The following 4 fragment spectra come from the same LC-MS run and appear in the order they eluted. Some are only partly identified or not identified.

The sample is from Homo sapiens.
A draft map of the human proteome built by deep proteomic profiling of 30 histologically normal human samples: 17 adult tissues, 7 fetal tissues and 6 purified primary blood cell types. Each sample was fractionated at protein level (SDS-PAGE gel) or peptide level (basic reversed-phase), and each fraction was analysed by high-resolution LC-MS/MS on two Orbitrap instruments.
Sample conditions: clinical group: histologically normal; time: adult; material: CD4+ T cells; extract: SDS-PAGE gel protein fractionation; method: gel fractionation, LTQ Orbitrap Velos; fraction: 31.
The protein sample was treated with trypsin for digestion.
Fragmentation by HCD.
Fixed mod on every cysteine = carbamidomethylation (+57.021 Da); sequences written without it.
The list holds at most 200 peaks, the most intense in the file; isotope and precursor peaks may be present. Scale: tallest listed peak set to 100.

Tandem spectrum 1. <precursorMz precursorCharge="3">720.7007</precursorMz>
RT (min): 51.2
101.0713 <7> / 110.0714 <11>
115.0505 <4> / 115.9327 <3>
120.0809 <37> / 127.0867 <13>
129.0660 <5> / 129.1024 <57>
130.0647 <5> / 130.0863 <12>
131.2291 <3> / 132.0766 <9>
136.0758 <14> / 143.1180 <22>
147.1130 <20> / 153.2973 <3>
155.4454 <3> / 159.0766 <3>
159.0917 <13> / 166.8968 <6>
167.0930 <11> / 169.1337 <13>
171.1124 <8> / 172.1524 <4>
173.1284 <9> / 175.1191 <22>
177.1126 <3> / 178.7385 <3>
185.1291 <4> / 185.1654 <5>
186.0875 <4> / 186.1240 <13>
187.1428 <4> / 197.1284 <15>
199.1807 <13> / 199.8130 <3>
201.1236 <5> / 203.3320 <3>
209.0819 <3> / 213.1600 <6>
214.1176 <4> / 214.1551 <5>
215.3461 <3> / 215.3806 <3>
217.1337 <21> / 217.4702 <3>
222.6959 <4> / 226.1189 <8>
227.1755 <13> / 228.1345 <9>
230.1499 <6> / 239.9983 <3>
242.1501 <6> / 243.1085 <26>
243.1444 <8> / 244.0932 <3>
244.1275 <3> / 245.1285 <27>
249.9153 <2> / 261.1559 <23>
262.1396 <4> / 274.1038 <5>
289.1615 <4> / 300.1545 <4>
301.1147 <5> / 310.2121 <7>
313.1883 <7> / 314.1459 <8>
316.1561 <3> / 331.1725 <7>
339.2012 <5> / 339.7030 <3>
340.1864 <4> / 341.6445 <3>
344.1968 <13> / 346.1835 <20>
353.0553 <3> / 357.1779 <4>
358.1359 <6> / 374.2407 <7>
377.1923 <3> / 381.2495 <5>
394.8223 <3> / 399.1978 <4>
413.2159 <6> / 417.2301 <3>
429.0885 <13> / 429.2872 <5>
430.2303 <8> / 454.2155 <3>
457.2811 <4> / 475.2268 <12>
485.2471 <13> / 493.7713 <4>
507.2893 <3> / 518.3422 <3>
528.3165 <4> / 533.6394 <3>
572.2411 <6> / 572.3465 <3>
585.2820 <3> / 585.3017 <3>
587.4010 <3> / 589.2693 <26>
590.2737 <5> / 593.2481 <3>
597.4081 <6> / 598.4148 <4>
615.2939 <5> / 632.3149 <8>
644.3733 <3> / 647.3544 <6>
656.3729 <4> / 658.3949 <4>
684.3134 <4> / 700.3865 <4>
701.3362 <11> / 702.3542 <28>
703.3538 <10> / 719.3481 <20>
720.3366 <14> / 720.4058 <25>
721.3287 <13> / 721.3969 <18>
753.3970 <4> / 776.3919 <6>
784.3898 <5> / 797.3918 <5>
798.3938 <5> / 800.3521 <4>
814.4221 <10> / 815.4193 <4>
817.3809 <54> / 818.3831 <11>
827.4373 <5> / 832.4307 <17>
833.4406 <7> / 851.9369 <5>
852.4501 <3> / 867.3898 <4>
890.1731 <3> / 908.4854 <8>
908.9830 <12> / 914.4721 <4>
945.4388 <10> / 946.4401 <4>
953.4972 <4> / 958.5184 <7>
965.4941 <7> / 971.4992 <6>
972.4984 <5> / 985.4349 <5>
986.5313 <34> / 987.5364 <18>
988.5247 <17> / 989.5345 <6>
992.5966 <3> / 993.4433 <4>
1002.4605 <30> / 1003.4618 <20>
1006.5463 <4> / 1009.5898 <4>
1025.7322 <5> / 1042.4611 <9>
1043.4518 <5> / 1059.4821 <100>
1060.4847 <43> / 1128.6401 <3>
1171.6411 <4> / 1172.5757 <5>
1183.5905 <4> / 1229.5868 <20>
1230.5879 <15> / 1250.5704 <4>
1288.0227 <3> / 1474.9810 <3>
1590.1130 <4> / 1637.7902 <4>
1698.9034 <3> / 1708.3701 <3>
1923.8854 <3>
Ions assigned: 101.07: imm Q, 115.05: int. GG, 120.08: imm F, 143.12: int. GI-CO, 171.11: int. GI, 173.13: int. SL-CO, 175.12: y1, 185.17: int. LV-CO, 186.09: int. GQ, 201.12: int. SL, 213.16: int. LV, 228.13: int. LN, 243.11: int. GGQ, 244.09: int. QD, 289.16: y2, 301.11: int. GQD, 346.18: y3, 357.18: int. QDL, 358.14: int. GGQD, 475.23: y4, 485.25: b4, 572.24: y5-NH3, 589.27: y5, 590.27: y5 M+1, 615.29: y12^2, 632.31: b5, 701.34: b6-H2O, 702.35: y6, 703.35: y6 M+1, 800.35: y7-NH3, 814.42: b7-H2O, 815.42: b7-H2O M+1, 817.38: y7, 818.38: y7 M+1, 832.43: b7, 833.44: b7 M+1, 914.47: b8-NH3, 945.44: y8, 946.44: y8 M+1, 971.50: b9-NH3, 972.50: b9-NH3 M+1, 985.43: y9-NH3, 988.52: b9, 989.53: b9 M+1, 1002.46: y9, 1003.46: y9 M+1, 1042.46: y10-NH3, 1059.48: y10, 1060.48: y10 M+1, 1172.58: y11, 1229.59: y12, 1230.59: y12 M+1
Call: [Carbamyl]-NQAKFSLVGIGGQDLNEGNR 75%; or NQAK[Carbamyl]FSLVGIGGQDLNEGNR 25%
Too few site-determining ions to place the modification firmly.
From protein: Plastin-2 (LCP1, P13796)

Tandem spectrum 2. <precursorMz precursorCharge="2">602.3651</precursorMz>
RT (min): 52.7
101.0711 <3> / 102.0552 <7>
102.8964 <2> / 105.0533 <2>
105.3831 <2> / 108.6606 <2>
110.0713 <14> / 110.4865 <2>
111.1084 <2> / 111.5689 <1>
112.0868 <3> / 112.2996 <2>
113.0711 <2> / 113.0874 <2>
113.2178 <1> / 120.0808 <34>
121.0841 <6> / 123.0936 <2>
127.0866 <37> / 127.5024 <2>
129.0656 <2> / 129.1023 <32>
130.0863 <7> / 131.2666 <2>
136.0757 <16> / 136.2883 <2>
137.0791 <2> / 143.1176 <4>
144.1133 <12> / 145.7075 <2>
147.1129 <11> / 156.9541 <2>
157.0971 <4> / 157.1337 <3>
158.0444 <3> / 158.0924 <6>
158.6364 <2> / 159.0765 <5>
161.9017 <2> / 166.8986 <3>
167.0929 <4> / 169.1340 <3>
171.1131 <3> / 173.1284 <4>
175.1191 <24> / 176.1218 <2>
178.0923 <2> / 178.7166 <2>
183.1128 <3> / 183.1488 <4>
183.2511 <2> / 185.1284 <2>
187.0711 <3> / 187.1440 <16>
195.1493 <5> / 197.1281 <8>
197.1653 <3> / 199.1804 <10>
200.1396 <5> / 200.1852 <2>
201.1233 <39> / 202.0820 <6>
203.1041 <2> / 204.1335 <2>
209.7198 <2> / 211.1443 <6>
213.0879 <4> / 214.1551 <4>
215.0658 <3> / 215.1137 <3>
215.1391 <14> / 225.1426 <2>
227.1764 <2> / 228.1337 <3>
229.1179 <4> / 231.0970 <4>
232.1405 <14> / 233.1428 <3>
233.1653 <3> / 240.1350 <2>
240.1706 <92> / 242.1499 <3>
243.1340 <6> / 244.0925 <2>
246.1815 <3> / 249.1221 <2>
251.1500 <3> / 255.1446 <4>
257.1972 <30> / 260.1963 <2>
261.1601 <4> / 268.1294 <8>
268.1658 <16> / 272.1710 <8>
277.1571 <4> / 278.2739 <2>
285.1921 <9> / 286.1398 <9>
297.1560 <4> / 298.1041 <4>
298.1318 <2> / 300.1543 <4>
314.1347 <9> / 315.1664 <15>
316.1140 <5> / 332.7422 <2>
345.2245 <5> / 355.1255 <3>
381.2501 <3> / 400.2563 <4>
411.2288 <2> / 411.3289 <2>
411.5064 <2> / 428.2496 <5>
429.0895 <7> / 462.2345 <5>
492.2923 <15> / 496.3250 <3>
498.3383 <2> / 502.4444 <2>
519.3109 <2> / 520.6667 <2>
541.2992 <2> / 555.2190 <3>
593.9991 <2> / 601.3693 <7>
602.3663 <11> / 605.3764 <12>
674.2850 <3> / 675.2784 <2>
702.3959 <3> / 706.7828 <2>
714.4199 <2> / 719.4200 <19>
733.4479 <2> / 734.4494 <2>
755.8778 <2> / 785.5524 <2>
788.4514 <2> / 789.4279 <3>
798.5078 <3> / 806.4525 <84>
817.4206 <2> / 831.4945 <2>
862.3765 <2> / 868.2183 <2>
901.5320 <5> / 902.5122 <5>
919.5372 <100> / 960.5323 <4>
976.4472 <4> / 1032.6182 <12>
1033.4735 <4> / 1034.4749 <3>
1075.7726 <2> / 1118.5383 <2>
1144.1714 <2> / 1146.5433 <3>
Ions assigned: 112.09: imm R-NH3, 120.08: imm F, 121.08: imm F M+1, 143.12: int. LG-CO, 144.11: a1, 158.09: y1-NH3, 171.11: int. LG, 173.13: int. IS-CO, 175.12: y1, 176.12: y1 M+1, 183.11: int. IS-H2O, 199.18: int. II-CO, 200.14: int. NL-CO, 200.19: int. II-CO M+1, 201.12: int. IS, 202.08: int. SN, 215.11: y2-NH3, 227.18: int. II, 228.13: int. NL, 232.14: y2, 233.14: y2 M+1, 233.17: int. LF-CO, 257.20: a2, 261.16: int. LF, 268.17: b2-NH3, 285.19: b2, 297.16: int. ISN-H2O, 315.17: int. ISN, 345.22: y3, 381.25: b3-NH3, 428.25: int. IISN, 462.23: int. SNLF, 492.29: y4, 602.37: parent^2, 605.38: y5, 702.40: y6-NH3, 719.42: y6, 789.43: y7-NH3, 806.45: y7, 901.53: y8-H2O, 902.51: y8-NH3, 919.54: y8, 1032.62: y9
Call: [Carbamyl]-KIISNLFLGR 99%
Molecular formula: C55H94N16O14
From protein: Unconventional myosin-XVIIIa (MYO18A, Q92614)

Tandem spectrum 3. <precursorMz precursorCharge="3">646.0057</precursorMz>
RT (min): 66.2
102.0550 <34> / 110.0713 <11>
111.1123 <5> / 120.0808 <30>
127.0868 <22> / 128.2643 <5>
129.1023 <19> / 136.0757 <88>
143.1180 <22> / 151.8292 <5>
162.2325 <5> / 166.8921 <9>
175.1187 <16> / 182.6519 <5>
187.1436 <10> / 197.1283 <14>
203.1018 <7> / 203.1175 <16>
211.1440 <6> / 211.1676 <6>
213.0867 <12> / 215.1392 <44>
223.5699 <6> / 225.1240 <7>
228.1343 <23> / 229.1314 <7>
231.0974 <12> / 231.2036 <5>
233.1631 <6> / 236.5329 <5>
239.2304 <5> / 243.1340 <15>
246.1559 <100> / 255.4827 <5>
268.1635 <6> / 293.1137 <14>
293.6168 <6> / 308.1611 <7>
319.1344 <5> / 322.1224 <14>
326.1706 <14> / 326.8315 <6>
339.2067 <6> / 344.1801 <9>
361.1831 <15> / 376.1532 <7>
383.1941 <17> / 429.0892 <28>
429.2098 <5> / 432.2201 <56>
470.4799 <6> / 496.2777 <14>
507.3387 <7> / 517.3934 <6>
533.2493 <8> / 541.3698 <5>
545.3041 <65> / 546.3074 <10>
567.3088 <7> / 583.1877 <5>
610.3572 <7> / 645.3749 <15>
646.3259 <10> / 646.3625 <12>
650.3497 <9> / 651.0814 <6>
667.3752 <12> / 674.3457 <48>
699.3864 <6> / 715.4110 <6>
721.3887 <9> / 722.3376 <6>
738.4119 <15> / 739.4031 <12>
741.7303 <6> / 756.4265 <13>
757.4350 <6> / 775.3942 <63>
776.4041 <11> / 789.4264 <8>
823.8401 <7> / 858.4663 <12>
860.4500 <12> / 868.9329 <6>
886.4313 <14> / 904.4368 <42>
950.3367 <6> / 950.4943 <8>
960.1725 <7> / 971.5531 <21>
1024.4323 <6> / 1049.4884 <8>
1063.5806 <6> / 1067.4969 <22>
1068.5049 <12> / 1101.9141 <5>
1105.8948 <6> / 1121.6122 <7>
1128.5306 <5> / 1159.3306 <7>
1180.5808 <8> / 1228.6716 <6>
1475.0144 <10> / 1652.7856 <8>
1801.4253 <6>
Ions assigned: 102.06: a1, 136.08: imm Y, 175.12: y1, 203.10: int. ET-CO, 213.09: int. ET-H2O, 215.14: a2, 225.12: b2-H2O, 229.13: y2-NH3, 231.10: int. ET, 243.13: b2, 246.16: y2, 293.11: int. YE, 326.17: b3-H2O, 344.18: b3, 361.18: y3, 383.19: b4-H2O, 432.22: y4, 496.28: b5-H2O, 545.30: y5, 546.31: y5 M+1, 667.38: b6-H2O, 674.35: y6, 738.41: b7-H2O, 739.40: b7-NH3, 756.43: b7, 757.44: b7 M+1, 775.39: y7, 776.40: y7 M+1, 886.43: y8-H2O, 904.44: y8, 1049.49: y9-H2O, 1067.50: y9, 1068.50: y9 M+1, 1180.58: y10
Call: ELTGLK[Carbamyl]ALYETELADAR 99%
Molecular formula: C84H138N22O30
From protein: Lamin-B1 (LMNB1, P20700)

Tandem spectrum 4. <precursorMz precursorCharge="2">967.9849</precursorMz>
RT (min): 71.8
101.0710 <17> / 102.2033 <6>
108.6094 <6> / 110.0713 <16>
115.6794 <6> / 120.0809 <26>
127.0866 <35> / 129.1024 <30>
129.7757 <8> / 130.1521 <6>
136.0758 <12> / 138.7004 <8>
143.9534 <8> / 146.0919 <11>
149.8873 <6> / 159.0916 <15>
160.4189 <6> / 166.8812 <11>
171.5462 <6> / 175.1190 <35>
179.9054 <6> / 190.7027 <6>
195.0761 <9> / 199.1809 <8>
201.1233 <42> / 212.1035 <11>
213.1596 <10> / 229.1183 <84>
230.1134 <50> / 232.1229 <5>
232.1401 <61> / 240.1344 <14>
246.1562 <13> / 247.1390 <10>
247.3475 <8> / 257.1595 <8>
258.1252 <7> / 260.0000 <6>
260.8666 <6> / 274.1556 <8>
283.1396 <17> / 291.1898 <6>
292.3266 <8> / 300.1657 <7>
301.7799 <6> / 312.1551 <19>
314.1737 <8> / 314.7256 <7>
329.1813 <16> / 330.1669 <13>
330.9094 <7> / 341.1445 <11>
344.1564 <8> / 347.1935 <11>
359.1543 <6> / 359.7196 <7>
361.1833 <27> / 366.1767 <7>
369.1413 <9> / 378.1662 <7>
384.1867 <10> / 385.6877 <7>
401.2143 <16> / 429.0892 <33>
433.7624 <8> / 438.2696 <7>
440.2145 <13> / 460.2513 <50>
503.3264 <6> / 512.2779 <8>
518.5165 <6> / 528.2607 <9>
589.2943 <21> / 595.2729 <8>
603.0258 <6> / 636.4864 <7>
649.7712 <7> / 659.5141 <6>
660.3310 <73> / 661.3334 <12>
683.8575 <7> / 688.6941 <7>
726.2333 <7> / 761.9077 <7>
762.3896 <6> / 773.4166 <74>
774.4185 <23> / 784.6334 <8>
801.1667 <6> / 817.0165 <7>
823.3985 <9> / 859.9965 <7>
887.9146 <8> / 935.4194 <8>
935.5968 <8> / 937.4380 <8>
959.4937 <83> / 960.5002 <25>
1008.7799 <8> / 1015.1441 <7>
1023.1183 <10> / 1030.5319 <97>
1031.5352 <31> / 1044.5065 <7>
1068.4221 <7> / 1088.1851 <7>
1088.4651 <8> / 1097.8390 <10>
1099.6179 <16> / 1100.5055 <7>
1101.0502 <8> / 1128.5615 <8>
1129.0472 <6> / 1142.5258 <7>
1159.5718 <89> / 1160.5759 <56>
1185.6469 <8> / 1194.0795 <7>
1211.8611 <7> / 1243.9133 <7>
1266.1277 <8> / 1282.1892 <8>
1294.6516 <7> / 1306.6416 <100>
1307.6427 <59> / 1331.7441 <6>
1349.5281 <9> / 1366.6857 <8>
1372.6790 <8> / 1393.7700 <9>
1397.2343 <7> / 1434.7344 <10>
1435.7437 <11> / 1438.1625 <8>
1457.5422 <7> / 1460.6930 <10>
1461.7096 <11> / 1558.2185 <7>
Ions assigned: 101.07: imm Q, 120.08: imm F, 159.09: imm W, 175.12: y1, 201.12: a2, 212.10: int. TQ-H2O, 229.12: b2, 230.11: int. TQ, 232.14: y2, 258.13: int. AW, 300.17: int. QK[Carbamyl], 312.16: b3-H2O, 314.17: int. LAE, 330.17: b3, 341.14: int. ETQ-H2O, 344.16: y3-NH3, 359.15: int. ETQ, 361.18: y3, 401.21: int. TQK[Carbamyl], 440.21: b4-H2O, 460.25: y4, 589.29: y5, 660.33: y6, 661.33: y6 M+1, 773.42: y7, 774.42: y7 M+1, 959.49: y8, 960.50: y8 M+1, 1030.53: y9, 1031.54: y9 M+1, 1159.57: y10, 1160.58: y10 M+1, 1306.64: y11, 1307.64: y11 M+1
Call: VETQK[Carbamyl]FEAWLAEVEGR 99%
Molecular formula: C86H131N23O28
From protein: Formin-binding protein 1 (FNBP1, Q96RU3)